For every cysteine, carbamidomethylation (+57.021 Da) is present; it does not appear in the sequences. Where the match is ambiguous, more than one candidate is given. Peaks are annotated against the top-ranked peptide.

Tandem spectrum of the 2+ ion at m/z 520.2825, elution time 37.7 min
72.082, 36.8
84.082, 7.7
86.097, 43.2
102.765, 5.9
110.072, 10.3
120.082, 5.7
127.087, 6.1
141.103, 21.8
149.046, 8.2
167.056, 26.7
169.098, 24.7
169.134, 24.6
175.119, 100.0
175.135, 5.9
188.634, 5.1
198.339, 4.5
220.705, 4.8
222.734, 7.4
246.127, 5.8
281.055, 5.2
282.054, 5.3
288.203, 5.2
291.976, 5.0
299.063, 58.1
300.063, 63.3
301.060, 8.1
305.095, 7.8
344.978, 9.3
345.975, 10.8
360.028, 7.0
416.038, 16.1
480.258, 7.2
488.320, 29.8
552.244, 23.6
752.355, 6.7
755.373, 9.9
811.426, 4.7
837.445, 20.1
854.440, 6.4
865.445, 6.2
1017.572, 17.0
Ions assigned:
ion	m/z
Imm-V	72.082
Imm-L/I	86.097
Imm-F	120.082
a2	141.103
b2	169.098
y1	175.119
y2	288.203
y4	488.320
b5	552.244
b7	752.355
y6-NH3	755.373
a8	837.445
y7-NH3	854.440
b8	865.445
Call: APVFDTVIR plus a sodium ion in place of a proton (+21.982 Da), site not determined (90%)
Taxon: Sordaria macrospora
Neutral mass: 1038.550 Da

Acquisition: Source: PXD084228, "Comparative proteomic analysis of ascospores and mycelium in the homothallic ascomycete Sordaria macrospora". organism=Sordaria macrospora. The sample: genotype: wild type; medium: SWG medium. The sample was digested using trypsin. Instrument: Q Exactive HF, HCD.